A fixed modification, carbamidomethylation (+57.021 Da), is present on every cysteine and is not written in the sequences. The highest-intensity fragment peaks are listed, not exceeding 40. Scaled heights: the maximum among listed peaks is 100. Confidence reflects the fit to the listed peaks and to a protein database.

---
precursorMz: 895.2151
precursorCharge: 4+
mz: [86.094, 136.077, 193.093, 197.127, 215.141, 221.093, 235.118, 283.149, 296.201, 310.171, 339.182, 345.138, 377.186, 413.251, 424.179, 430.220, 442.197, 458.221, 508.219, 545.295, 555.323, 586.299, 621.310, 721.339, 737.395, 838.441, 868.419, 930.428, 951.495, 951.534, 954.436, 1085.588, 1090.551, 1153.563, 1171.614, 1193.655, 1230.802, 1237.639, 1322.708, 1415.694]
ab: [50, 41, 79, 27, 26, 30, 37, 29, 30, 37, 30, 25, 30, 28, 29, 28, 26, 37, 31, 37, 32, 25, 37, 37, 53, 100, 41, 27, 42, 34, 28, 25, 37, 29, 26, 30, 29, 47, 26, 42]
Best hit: GYVGLIWPHSGEIFPTSSSLQQELITNELAYK (possible, 60%)
Interpreted peaks: 737.40 (y6), 838.44 (y7), 951.53 (y8), 1193.66 (y10), 221.09 (b2), 377.19 (b4), 508.22 (int(PHSGE)), 621.31 (int(PHSGEI)), 136.08 (immonium Y)

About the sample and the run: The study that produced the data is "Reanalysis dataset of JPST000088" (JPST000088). The sample analysed here came from Homo sapiens. The proteins underwent trypsin digestion. Data acquired on TripleTOF 5600.